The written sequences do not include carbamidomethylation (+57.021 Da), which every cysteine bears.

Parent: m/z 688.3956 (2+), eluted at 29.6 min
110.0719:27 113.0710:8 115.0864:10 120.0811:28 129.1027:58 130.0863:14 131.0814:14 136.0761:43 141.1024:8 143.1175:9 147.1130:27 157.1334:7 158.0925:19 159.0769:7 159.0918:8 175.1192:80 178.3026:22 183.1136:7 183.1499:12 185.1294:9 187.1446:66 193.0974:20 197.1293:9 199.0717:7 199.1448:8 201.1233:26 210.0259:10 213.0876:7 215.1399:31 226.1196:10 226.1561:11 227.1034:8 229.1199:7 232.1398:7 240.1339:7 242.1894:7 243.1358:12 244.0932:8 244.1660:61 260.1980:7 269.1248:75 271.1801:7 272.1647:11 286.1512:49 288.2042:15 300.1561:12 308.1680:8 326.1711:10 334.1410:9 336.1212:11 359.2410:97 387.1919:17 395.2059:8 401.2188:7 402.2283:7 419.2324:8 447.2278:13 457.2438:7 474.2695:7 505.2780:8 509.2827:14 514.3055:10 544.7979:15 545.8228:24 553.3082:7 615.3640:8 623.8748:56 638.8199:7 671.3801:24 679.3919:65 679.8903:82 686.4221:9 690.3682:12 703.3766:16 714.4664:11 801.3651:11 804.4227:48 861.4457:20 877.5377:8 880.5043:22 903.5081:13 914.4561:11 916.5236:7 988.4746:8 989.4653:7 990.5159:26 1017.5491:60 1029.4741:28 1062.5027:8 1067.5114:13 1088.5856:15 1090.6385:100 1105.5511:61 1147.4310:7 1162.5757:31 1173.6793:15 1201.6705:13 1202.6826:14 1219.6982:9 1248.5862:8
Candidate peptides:
- ERPIGHLVDALR, probability 0.99
Molecular formula: C60H102N20O17; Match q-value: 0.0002; Neutral mass: 1374.777 Da; Residues whose order the peaks leave open: P3-I4
Assigned peaks: immonium H (110.07), int AL-CO (157.13), y1-NH3 (158.09), y1 (175.12), int AL (185.13), b2-NH3 (269.12), y2-NH3 (271.18), b2 (286.15), y2 (288.20), int DAL (300.16), y3 (359.24), b7^2+ (402.23), y4-NH3 (457.24), y4 (474.27), b9^2+ (509.28), b10^2+ (544.80), y10^2+ (545.82), b5 (553.31), y11-NH3^2+ (615.36), y11^2+ (623.87), p-H2O^2+ (679.39), p-H2O^2+ isotope (679.89), y6 (686.42), b6 (690.37), y8 (880.50), b9 (1017.55), b10 (1088.59), y10 (1090.64), a11 (1173.68), b11 (1201.67), b11 isotope (1202.68)

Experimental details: Enzyme used for proteolysis: trypsin. Instrument and fragmentation method: Orbitrap Fusion Lumos, HCD.